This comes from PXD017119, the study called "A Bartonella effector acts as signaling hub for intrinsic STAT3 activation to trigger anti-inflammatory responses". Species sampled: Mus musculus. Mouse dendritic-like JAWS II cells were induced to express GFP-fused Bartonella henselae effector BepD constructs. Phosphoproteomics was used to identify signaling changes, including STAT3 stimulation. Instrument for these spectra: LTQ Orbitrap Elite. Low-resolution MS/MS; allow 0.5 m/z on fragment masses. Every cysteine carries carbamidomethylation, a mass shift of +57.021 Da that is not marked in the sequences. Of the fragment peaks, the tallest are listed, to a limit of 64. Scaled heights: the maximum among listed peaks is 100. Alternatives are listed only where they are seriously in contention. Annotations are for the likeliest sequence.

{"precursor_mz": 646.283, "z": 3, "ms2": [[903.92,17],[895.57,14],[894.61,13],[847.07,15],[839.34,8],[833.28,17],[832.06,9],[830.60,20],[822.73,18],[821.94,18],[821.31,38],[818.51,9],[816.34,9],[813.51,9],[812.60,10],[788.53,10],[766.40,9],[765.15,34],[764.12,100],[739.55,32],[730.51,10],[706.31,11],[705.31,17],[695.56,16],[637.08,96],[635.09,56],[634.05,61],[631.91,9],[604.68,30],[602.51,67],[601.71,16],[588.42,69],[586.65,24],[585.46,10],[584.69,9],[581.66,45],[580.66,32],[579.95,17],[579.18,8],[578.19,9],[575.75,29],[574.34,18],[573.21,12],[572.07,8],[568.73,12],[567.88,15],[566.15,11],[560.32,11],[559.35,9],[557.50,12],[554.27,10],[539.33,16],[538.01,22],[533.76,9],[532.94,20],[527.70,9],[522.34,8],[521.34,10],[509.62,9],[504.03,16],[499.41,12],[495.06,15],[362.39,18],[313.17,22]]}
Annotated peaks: 362.39 -> y4, 705.31 -> y7 +NND, 833.28 -> y8 +Q, 538.01 -> y10++ +KL, 695.56 -> y13++ +AED, 764.12 -> y14++ +H, 821.31 -> y15++ +D, 788.53 -> b13++, 832.06 -> b14++ +S, 313.17 -> b3-H3PO4, 521.34 -> b5-H3PO4, 567.88 -> b10-H3PO4++, 739.55 -> b13-H3PO4++, 818.51 -> b15-H3PO4++, 847.07 -> b16-H3PO4++
Best hit: S[Phospho]KDHAEDKLQNNDSAGK
Conf.: 0.99
Chemical formula: C74H122N25O34P; Backbone bonds with an ion: 8 of 16; Source protein: Serine/arginine-rich splicing factor 4 (Srsf4, Q8VE97); Species: Mus musculus